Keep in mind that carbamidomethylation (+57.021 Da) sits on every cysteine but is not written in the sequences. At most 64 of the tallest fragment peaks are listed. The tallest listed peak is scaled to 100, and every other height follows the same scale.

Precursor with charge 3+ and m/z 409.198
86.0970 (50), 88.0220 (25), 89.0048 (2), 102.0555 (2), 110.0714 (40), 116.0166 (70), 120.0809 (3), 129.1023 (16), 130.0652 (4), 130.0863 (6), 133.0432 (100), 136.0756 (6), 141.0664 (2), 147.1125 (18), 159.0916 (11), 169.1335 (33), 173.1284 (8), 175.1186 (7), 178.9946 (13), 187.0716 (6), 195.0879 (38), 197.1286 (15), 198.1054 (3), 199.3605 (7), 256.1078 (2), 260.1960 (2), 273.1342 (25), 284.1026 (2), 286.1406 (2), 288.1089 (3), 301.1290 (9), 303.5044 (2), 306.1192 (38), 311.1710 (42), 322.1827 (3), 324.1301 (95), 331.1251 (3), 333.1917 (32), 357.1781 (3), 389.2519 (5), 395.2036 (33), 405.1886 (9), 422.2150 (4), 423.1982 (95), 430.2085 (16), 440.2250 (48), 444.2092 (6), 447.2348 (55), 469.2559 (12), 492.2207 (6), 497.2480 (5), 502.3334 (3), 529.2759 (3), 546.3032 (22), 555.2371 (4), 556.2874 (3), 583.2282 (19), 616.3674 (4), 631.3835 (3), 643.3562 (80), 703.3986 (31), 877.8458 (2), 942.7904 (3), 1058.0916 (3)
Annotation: 147.1125 is y1 +K, 333.1917 is y2 +W, 447.2348 is y3 +N, 546.3032 is y4 +V, 643.3562 is y5 +P, 322.1827 is y5(2+), 195.0879 is b2 +HG, 324.1301 is b3 +E, 423.1982 is b4 +V, 583.2282 is b5 +C, 129.1023 is y1-H2O, 130.0863 is y1-NH3, 430.2085 is y3-NH3, 529.2759 is y4-NH3, 306.1192 is b3-H2O, 405.1886 is b4-H2O, 395.2036 is a4, 555.2371 is a5, 169.1335 is int. PV-CO, 187.0716 is int. GE, 197.1286 is int. PV, 273.1342 is int. NW-CO, 286.1406 is int. GEV, 301.1290 is int. NW, 311.1710 is int. PVN, 497.2480 is int. PVNW, 102.0555 is imm. E, 110.0714 is imm. H, 133.0432 is imm. C(cam), 159.0916 is imm. W
Possible identities:
1. HGEVCPVNWK	very strong
PTMs: only the fixed ones; Molecular formula: C54H80N16O15S; Backbone bonds with an ion: 8 of 9; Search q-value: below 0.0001

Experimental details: The sample comes from Schistosoma mansoni. Recorded for this sample: material: esophageal fragment; time: adult, 45 days after mouse infection. Proteolytic enzyme: trypsin.